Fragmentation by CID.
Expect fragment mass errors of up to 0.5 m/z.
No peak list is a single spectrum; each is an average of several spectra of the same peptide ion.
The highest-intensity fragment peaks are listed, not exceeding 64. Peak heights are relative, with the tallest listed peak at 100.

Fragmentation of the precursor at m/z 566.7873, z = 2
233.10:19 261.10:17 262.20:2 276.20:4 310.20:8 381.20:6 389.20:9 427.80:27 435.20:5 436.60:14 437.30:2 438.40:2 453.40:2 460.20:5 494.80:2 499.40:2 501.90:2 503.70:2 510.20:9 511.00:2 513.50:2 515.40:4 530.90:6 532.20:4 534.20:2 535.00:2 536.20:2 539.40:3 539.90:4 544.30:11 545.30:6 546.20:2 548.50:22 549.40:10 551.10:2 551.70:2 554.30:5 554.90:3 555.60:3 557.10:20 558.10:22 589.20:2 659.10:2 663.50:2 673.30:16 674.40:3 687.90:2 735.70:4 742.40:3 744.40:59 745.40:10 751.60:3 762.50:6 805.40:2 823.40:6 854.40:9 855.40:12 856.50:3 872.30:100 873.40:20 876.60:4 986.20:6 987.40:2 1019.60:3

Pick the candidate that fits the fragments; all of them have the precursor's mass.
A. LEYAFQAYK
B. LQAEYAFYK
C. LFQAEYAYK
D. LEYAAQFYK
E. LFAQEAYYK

Answer: C
Counting the matched b and y ions gives 6 for A, 5 for B, 15 for C, 6 for D and 12 for E.

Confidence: firm, 99%
Explained peaks: 310.20 y2; 381.20 y3; 544.30 y4; 673.30 y5; 744.40 y6; 872.30 y7; 436.60 y7^2; 1019.60 y8; 510.20 y8^2; 261.10 b2; 389.20 b3; 460.20 b4; 589.20 b5; 823.40 b7; 854.40 y7-H2O; 855.40 y7-NH3; 427.80 y7-H2O^2; 805.40 b7-H2O; 233.10 a2; 558.10 precursor-H2O^2; 674.40 y5 iso1; 745.40 y6 iso1; 856.50 y7-NH3 iso1; 873.40 y7 iso1